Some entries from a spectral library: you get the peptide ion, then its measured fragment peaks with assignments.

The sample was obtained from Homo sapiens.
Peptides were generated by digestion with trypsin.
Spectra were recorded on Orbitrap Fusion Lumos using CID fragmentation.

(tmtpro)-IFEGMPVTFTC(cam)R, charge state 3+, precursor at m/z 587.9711
pic 197.098 / 24
pic 298.129 / 22
pic 327.182 / 21
pic 335.220 / 28
pic 376.277 / 59
pic 388.211 / 28
pic 431.757 / 81
pic 432.297 / 28
pic 436.192 / 55 <y3+>
pic 440.706 / 1000 <y7++>
pic 441.248 / 345
pic 441.772 / 133
pic 451.337 / 305
pic 452.354 / 30
pic 475.376 / 26
pic 490.302 / 74
pic 508.331 / 69
pic 508.893 / 29
pic 522.353 / 288
pic 523.296 / 47
pic 528.071 / 19
pic 535.109 / 28
pic 539.826 / 160
pic 540.418 / 20
pic 547.369 / 49 <b2-H2O+>
pic 552.333 / 22
pic 555.234 / 116
pic 555.684 / 37
pic 555.991 / 37
pic 560.361 / 21
pic 564.456 / 20
pic 565.355 / 30 <b2+>
pic 570.394 / 28
pic 579.085 / 42
pic 583.274 / 73 <y4+>
pic 608.296 / 40
pic 608.849 / 35
pic 620.795 / 112
pic 627.365 / 27
pic 634.241 / 23
pic 653.355 / 35
pic 654.823 / 96
pic 655.368 / 53
pic 656.309 / 209
pic 656.935 / 160
pic 681.828 / 21
pic 682.487 / 22
pic 684.302 / 131 <y5+>
pic 685.375 / 44
pic 694.417 / 32 <b3+>
pic 714.358 / 22
pic 717.421 / 20
pic 751.438 / 307 <b4+>
pic 752.391 / 99
pic 783.376 / 25 <y6+>
pic 801.915 / 21
pic 862.489 / 33
pic 880.471 / 339
pic 881.504 / 176
pic 882.092 / 20
pic 882.503 / 703 <b5+>
pic 883.455 / 235
pic 1038.483 / 23
pic 1109.557 / 152
Reliability: confident